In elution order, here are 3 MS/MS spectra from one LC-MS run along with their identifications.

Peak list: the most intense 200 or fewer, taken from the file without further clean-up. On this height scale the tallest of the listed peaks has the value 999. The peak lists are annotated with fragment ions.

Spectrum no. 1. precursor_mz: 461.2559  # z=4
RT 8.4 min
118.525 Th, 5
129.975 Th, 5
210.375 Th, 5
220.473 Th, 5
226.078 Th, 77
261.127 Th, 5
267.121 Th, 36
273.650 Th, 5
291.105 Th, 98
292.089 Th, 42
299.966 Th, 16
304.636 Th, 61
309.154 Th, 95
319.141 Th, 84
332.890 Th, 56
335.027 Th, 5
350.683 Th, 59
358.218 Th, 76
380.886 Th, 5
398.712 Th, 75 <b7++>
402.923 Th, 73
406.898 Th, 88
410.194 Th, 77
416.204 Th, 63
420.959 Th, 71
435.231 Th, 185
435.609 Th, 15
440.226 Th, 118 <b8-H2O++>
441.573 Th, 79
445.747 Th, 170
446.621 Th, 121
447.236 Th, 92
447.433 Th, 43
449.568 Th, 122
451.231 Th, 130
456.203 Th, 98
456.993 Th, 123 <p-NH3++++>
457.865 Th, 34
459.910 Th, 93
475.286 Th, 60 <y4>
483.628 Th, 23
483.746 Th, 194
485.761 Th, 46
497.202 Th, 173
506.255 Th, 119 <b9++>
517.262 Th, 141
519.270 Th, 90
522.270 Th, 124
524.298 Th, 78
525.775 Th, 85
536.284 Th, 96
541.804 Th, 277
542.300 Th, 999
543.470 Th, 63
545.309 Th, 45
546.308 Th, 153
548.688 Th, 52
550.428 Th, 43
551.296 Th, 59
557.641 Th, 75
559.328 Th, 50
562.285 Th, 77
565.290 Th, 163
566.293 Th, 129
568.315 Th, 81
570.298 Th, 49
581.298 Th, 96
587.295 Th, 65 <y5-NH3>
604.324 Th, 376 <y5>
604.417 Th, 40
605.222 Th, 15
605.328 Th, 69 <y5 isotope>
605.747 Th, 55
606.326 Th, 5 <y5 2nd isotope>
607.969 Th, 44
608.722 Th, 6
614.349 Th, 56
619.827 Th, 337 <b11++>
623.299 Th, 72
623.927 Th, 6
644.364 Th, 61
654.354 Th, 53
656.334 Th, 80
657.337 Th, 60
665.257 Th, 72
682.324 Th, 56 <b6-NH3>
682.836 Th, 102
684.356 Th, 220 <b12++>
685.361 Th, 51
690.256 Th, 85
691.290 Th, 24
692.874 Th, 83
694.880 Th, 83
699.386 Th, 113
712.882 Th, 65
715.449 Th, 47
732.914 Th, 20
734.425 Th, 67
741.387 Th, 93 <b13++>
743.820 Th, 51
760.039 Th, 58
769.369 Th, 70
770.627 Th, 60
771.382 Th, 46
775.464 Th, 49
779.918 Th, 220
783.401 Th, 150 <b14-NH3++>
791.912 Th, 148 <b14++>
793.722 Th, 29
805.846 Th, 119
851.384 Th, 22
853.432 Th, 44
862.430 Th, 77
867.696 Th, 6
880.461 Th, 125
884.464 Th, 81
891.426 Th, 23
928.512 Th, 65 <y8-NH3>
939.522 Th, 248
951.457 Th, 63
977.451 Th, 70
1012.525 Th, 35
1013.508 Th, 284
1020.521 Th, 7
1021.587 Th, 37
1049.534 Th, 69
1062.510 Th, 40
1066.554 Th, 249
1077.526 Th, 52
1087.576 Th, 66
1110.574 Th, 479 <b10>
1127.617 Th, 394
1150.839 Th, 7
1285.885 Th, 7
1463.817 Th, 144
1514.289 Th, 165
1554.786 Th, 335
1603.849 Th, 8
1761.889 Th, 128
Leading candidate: SRGQNRPTNVKENTIK, probability 0.90
Modifications: none
Formula: C75H132N28O26
Monoisotopic mass: 1840.9868 Da
Backbone bonds with an ion: 7 of 15
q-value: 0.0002
Protein match: Protein LSM14 homolog B (LSM14B, Q9BX40)

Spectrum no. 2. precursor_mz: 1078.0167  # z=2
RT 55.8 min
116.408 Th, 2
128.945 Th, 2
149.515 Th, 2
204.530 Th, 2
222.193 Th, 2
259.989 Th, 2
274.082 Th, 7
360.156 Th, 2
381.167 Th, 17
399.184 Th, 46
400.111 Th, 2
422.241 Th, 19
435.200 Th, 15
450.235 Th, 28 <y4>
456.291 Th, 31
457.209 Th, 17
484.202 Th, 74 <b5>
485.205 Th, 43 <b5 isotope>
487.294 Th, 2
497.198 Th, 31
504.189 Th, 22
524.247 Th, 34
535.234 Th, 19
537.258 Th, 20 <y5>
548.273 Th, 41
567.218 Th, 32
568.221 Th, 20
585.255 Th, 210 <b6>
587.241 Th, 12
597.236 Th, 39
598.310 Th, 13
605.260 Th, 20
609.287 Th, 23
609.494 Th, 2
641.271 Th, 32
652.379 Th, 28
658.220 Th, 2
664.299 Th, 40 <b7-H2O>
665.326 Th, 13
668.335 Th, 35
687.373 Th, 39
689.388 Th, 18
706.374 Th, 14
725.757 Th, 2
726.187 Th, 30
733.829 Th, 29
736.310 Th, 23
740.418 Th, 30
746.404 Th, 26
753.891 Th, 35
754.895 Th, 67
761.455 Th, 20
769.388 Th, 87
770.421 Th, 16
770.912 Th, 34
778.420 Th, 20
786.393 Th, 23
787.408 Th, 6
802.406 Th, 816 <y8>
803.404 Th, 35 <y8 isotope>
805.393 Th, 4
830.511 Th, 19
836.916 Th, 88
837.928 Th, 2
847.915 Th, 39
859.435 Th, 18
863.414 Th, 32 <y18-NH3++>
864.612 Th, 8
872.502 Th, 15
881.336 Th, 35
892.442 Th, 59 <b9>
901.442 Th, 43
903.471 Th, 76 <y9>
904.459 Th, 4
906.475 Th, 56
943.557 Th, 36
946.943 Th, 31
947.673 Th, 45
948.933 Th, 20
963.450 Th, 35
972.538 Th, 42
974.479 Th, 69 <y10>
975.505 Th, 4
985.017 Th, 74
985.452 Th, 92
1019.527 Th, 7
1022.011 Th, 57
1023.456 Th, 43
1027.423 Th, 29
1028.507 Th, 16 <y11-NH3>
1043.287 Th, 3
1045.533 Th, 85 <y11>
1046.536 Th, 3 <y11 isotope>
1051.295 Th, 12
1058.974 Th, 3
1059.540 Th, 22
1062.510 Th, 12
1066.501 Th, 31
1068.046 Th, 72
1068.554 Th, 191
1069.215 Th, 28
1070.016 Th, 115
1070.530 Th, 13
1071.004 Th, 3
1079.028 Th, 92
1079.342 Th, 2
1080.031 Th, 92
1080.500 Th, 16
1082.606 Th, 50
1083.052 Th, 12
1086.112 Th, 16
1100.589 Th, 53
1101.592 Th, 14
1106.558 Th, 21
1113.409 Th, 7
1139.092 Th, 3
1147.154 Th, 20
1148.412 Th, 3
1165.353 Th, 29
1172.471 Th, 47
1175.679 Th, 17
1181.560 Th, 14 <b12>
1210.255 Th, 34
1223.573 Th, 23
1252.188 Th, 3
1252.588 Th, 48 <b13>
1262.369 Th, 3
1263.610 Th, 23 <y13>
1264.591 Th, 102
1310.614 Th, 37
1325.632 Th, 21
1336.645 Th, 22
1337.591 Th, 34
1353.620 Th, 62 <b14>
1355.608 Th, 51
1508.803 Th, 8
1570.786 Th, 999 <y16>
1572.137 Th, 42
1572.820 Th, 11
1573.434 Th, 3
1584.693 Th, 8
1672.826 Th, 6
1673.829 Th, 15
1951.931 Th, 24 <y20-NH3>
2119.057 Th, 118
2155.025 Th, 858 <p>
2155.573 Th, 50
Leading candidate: DAPEATPPIAM(ox)AATPPASTSSR, probability 0.90
Modifications: oxidation on M11
Formula: C90H147N25O34S
Monoisotopic mass: 2154.0263 Da
Backbone bonds with an ion: 9 of 21
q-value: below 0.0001
Protein match: Pleckstrin homology-like domain family B member 3 (PHLDB3, Q6NSJ2)

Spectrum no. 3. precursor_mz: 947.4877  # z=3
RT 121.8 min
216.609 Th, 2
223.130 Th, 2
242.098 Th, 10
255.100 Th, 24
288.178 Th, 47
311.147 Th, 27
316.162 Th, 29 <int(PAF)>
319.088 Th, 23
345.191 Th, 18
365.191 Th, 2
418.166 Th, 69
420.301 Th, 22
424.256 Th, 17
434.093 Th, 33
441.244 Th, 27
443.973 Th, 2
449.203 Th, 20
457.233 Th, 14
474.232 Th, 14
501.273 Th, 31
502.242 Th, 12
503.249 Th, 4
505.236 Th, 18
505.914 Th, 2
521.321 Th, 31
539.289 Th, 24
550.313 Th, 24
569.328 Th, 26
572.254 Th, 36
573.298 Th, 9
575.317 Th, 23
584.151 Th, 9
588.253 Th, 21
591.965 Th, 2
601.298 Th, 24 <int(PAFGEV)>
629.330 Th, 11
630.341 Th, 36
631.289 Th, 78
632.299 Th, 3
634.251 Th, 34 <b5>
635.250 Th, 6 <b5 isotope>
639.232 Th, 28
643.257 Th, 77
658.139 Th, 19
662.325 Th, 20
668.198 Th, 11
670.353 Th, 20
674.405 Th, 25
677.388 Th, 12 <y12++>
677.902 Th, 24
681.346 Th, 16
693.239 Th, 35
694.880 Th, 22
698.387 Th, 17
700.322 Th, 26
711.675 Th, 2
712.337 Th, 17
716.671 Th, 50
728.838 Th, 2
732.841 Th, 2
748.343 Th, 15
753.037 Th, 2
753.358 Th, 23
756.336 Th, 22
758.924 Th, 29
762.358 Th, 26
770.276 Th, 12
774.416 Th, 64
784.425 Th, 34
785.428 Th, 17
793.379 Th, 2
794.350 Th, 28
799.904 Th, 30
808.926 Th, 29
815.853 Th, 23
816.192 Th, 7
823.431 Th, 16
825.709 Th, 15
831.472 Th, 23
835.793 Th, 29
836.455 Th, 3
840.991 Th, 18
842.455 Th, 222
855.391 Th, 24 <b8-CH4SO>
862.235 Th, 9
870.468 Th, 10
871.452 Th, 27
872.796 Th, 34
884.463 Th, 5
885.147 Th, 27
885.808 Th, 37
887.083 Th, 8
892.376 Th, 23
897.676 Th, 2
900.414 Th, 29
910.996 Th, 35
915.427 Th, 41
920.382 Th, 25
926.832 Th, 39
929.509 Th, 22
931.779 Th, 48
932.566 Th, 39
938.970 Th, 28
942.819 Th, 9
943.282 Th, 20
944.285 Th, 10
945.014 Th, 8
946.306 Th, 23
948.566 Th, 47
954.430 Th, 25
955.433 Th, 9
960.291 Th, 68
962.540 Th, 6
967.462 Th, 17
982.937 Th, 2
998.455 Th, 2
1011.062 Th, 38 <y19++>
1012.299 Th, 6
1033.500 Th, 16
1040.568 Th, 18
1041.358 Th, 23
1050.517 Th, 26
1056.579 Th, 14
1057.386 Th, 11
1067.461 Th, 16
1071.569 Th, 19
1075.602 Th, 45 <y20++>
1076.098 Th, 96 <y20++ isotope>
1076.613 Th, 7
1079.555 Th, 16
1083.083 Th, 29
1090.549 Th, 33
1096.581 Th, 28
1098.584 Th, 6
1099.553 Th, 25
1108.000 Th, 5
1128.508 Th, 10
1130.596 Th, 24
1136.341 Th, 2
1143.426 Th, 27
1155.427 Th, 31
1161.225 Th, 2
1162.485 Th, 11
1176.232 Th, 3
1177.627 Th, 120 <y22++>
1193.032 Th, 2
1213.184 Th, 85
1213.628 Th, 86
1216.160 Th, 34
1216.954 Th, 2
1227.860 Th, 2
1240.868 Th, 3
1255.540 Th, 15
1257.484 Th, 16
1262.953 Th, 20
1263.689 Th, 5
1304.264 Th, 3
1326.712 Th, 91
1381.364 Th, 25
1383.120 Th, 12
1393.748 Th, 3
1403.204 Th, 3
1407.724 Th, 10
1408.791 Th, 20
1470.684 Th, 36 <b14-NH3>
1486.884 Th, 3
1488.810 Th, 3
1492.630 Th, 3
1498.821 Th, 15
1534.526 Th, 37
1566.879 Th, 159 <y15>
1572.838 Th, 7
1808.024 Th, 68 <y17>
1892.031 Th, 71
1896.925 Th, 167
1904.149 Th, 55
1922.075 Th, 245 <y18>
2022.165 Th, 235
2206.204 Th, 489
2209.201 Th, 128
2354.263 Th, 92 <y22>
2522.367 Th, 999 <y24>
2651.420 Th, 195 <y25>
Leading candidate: (ac)-M(ox)EPAFGEVNQLGGVFVNGRPLPNAIR, probability 0.90
Modifications: acetylation on the N-terminus and oxidation on M1
Formula: C126H198N36O37S
Monoisotopic mass: 2839.4439 Da
Backbone bonds with an ion: 10 of 25
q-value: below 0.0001
Protein match: Paired box protein Pax-9 (PAX9, P55771)

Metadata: This one is from Homo sapiens. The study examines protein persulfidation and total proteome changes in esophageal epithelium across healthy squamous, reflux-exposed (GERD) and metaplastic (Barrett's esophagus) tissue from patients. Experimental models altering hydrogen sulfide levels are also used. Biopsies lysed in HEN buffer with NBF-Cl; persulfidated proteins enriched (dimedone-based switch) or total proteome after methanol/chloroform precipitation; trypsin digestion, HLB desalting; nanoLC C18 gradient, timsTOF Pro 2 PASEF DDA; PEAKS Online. Conditions of this sample: material: esophageal biopsy. Protease: trypsin. Instrument | timsTOF Pro 2.